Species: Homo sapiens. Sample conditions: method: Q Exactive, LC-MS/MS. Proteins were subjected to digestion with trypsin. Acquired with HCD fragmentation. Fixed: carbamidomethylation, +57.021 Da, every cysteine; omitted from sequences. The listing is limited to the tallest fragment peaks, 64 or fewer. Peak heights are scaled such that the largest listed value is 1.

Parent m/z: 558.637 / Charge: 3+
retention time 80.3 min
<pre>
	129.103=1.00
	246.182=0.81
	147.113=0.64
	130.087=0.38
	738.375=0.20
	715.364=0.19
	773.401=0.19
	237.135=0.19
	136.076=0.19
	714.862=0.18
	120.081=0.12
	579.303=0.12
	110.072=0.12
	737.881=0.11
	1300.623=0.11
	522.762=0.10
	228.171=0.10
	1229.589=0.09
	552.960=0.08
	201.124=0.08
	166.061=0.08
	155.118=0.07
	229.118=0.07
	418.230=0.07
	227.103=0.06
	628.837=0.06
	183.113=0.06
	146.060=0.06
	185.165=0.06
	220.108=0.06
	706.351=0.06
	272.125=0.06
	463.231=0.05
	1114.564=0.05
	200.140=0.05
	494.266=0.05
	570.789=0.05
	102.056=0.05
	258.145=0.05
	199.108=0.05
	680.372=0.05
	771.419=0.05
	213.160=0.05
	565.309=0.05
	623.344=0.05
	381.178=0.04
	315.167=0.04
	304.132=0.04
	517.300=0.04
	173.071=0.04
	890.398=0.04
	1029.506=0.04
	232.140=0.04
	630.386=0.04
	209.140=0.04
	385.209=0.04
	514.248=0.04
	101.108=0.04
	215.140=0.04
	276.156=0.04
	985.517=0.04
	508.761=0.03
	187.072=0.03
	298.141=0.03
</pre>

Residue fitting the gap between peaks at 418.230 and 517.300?
Gap 99.070: valine (V), residue mass 99.068.

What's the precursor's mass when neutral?
Mass (neutral) 1672.889 Da, computed as (m/z − 1.00728) × 3.

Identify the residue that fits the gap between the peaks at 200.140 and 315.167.
It works out to 115.027, which fits asparagine (N) with deamidation (residue mass 115.027).

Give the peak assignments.
a1 101.11
imm. E 102.06
y1-H2O 129.10
y1-NH3 130.09
y1 147.11
b2-NH3 183.11
internal VL-CO 185.17
internal AN[Deamidated] 187.07
b2 200.14
internal EV-CO 201.12
internal VL 213.16
y2-H2O 228.17
internal EV 229.12
y2 246.18
internal VGD 272.13
b3-NH3 298.14
b3 315.17
internal LVGD 385.21
y4 418.23
b9-NH3 2+ 514.25
y5 517.30
b9 2+ 522.76
parent-NH3 3+ 552.96
b10-NH3 2+ 570.79
b10 2+ 579.30
b11 2+ 628.84
y6 630.39
y12 2+ 680.37
b13-NH3 2+ 706.35
b13 2+ 714.86
b13 2+ isotope 715.36
y13 2+ 737.88
y14 2+ 773.40

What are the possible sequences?
KAN[Deamidated]EVDRMVLVGDVK (secure, 99%)

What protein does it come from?
Ribose-phosphate pyrophosphokinase 1 (PRPS1, P60891), residues 198 to 212 (not unique: other genes encoding it, 1).

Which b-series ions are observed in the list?
b2, b3, b9, b10, b11 and b13.

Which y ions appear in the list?
y1, y2, y4, y5, y6, y12, y13 and y14.

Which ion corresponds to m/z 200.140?
Peak m/z 200.140 -> b2: the first 2 residues (KA), charge 1+.